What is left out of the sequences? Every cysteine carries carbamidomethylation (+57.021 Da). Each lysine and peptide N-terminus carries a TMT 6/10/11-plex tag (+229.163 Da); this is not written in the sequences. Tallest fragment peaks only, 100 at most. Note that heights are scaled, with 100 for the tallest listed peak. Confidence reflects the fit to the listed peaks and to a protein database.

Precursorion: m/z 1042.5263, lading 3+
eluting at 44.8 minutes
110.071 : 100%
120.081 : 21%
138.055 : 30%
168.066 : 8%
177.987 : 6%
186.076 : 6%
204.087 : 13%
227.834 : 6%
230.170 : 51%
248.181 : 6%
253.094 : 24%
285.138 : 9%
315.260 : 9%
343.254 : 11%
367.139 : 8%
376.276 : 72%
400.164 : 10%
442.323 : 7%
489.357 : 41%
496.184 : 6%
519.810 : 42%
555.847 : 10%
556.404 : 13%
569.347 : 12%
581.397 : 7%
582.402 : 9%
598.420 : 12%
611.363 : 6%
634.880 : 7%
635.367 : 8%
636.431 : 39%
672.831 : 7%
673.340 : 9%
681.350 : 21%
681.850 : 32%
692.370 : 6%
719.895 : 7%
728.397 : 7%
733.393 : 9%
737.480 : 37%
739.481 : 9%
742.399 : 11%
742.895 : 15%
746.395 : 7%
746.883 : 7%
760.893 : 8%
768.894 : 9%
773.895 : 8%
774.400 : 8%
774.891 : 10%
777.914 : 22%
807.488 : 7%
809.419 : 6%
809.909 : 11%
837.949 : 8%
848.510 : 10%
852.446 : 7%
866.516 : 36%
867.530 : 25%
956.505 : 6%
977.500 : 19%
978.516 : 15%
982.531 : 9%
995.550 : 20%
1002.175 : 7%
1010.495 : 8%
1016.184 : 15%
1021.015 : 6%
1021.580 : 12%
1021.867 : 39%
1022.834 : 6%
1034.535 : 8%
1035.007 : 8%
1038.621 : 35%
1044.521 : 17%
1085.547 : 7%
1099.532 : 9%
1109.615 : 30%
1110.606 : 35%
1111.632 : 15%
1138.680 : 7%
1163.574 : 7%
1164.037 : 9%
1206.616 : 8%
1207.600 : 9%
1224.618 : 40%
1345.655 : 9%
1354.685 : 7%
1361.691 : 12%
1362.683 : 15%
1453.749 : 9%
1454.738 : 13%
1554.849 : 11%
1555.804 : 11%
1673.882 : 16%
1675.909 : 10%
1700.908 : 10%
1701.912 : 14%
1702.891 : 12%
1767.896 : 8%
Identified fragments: no assignments
Candidates: none found

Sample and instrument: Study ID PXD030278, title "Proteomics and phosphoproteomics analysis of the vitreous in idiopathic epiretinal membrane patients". The biological material was derived from Homo sapiens. The study characterizes the vitreous proteome and phosphoproteome of patients with idiopathic epiretinal membrane, compared with patients with idiopathic macular hole as controls, to find fibrosis-related biomarkers and therapeutic targets. Samples were TMT-labelled and pooled, with parallel reaction monitoring used for verification. For digestion, trypsin was used. Note that the data were acquired on Orbitrap Exploris 480 with HCD fragmentation.